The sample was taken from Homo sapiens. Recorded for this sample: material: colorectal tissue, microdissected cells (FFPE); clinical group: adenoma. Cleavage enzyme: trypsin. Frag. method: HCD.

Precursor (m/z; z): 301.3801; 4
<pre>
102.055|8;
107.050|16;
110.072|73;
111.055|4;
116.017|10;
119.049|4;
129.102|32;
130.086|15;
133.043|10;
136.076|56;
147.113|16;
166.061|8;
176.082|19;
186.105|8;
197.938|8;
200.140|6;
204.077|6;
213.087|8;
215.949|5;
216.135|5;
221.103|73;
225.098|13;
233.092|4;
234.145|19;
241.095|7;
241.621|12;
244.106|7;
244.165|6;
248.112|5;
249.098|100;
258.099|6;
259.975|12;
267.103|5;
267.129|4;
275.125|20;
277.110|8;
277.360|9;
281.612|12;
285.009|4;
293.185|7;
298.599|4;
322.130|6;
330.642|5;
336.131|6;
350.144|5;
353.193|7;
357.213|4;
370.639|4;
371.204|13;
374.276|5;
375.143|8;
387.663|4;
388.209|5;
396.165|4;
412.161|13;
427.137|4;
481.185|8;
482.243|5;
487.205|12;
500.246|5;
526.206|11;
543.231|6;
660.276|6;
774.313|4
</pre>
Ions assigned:
147.113,y(1) +K
234.145,y(2) +S
371.204,y(3) +H
186.105,y(3)++
500.246,y(4) +E
660.276,y(5) +C(cam)
330.642,y(5)++
774.313,y(6) +N
387.663,y(6)++
543.231,b(4)
129.102,y(1)-H2O
130.086,y(1)-NH3
216.135,y(2)-H2O
353.193,y(3)-H2O
241.621,y(4)-H2O++
322.130,y(5)-NH3++
248.112,b(2)-H2O
249.098,b(2)-NH3
412.161,b(3)-NH3
526.206,b(4)-NH3
225.098,internal-HS
427.137,internal-C(cam)EH
102.055,E immonium
110.072,H immonium
133.043,C(cam) immonium
136.076,Y immonium
Ranking:
1. QHYNC(cam)EHSK (0.99)
PTMs: carbamidomethylation on C5; Chemical formula: C49H71N17O17S; Protein match: Serpin H1 (SERPINH1, P50454); Protein positions: 152-160; Protein's organism: Homo sapiens; Order not shown by the fragments: Q1-Y3